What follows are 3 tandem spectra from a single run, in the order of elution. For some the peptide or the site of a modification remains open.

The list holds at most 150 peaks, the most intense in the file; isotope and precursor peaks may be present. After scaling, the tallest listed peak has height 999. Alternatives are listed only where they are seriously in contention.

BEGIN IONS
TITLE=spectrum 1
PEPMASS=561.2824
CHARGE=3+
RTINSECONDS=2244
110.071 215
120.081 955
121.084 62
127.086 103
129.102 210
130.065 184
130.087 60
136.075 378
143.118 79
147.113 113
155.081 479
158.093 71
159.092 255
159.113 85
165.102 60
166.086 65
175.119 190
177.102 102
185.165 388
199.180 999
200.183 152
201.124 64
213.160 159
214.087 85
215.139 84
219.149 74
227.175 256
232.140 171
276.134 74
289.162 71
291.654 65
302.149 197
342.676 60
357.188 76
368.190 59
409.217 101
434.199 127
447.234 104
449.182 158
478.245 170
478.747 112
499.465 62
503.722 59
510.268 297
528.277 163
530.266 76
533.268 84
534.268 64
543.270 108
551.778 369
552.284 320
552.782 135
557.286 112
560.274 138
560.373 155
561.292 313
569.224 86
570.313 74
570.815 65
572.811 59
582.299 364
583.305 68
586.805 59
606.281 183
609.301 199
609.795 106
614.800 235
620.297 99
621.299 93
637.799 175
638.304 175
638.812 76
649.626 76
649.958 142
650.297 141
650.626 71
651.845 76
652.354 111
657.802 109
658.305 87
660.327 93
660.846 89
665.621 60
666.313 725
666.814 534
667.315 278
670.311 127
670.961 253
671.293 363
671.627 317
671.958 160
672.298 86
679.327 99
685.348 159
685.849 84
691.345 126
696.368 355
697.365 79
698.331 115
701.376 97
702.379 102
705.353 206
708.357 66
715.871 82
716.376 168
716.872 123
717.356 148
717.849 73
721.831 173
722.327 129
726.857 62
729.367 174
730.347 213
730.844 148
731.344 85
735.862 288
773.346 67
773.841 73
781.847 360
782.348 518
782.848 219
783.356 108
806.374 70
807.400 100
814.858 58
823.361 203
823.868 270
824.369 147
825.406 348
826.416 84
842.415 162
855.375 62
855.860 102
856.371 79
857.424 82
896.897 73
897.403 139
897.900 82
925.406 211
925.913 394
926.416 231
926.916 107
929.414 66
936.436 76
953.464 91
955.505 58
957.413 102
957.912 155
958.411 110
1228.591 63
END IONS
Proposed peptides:
1. ERAPQFQESVTSFR (confidence 99%)
Theoretical neutral mass: 1680.8220 Da | Explained intensity: 17% | Bonds covered: 9 of 13 | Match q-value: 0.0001 | Taxon: Mus musculus
Labelled peaks: 175.119 y1 +R; 409.217 y3 +SF; 510.268 y4 +T; 696.368 y6 +SV; 825.406 y7 +E; 953.464 y8 +Q; 1228.591 y10 +QF; 614.800 y10++; 357.188 b3 +ERA; 582.299 b5 +PQ; 291.654 b5++; 729.367 b6 +F; 857.424 b7 +Q; 158.093 y1-NH3; 807.400 y7-H2O; 936.436 y8-NH3; 606.281 y10-NH3++; 701.376 a6; 120.081 immonium F; 121.084 immonium F isotope; 583.305 b5 isotope; 697.365 y6 isotope; 826.416 y7 isotope

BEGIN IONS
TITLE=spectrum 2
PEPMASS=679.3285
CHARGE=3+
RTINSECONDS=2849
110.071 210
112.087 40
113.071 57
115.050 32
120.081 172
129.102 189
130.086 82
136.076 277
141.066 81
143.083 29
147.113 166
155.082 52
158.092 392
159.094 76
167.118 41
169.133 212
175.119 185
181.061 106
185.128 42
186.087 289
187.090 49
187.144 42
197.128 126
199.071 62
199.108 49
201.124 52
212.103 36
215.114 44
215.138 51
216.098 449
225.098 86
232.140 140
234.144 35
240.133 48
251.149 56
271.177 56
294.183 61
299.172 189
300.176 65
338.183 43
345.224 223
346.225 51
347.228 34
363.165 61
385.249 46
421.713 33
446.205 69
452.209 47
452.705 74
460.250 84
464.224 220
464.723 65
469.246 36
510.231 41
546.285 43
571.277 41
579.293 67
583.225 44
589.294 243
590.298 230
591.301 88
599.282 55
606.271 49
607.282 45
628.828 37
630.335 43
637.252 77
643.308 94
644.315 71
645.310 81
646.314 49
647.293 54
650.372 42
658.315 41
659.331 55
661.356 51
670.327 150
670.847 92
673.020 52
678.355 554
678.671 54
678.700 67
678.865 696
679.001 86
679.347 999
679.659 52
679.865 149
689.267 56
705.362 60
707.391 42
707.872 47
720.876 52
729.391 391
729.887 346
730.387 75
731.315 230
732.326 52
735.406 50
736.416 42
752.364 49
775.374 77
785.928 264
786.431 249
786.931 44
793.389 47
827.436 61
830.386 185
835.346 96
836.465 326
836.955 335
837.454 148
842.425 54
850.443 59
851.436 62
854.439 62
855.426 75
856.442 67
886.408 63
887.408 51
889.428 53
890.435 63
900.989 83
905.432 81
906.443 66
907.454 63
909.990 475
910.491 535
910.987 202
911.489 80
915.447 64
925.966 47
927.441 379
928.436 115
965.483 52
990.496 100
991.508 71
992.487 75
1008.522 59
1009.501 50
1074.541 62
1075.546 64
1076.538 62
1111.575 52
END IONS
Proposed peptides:
1. ANAAKDSEAQEAALSREM[Oxidation]K (confidence 60%)
Labelled peaks: 147.113 y1 +K; 579.293 y4 +REM[Oxidation]; 850.443 y7 +ALS; 890.435 y16++; 186.087 b2 +AN; 571.277 b6; 658.315 b7 +S; 129.102 y1-H2O; 130.086 y1-NH3; 158.092 a2; 112.087 immonium R-NH3; 159.094 a2 isotope; 187.090 b2 isotope

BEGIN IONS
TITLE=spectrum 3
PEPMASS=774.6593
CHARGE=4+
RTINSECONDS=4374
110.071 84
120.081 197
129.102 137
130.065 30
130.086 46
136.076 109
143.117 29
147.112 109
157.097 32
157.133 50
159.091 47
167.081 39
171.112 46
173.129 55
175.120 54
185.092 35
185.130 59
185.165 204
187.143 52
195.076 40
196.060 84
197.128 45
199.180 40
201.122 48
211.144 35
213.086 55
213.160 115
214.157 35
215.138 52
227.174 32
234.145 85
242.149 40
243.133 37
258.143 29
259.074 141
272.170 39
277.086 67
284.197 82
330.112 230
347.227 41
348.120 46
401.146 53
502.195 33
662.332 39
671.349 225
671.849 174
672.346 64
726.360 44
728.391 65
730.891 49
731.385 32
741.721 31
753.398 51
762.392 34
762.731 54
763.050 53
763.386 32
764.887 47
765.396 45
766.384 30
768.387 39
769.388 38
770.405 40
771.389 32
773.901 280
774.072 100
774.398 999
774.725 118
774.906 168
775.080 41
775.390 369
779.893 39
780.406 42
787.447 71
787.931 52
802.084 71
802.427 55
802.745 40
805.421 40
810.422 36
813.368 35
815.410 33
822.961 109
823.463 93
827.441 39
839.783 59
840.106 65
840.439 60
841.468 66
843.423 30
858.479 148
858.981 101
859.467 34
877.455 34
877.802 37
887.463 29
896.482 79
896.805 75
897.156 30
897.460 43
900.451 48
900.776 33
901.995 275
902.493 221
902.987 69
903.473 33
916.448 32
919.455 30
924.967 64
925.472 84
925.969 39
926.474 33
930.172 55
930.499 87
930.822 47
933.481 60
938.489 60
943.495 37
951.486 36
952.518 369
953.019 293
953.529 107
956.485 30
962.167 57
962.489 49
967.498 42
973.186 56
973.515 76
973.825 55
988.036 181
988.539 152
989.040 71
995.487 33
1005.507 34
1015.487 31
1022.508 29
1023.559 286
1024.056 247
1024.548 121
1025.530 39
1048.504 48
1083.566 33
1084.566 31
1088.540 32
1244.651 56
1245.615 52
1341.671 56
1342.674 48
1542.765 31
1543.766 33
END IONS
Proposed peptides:
1. LVALLDTLDRWIDETPPVDQPSRFGNK (confidence 90%)
Theoretical neutral mass: 3094.6087 Da | Explained intensity: 16% | Bonds covered: 11 of 26 | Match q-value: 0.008 | Taxon: Mus musculus
Labelled peaks: 147.112 y1 +K; 805.421 y7; 933.481 y8 +Q; 1048.504 y9 +D; 1244.651 y11 +PV; 1341.671 y12 +P; 671.349 y12++; 900.451 y16++; 213.160 b2 +LV; 284.197 b3 +A; 827.441 b14++; 877.802 b23+++; 129.102 y1-H2O; 130.086 y1-NH3; 916.448 y8-NH3; 662.332 y12-H2O++; 185.165 a2; 770.405 precursor-NH3++++; 120.081 immonium F; 159.091 immonium W; 671.849 y12++ isotope; 672.346 y12++ 2nd isotope; 1342.674 y12 isotope

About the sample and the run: Species in the dataset: Homo sapiens and Mus musculus. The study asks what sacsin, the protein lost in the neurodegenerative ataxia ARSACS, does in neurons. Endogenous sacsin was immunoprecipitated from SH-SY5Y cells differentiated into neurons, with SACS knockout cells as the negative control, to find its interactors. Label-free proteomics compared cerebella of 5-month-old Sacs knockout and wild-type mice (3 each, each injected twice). Enzyme used for proteolysis: trypsin. Ions fragmented via HCD.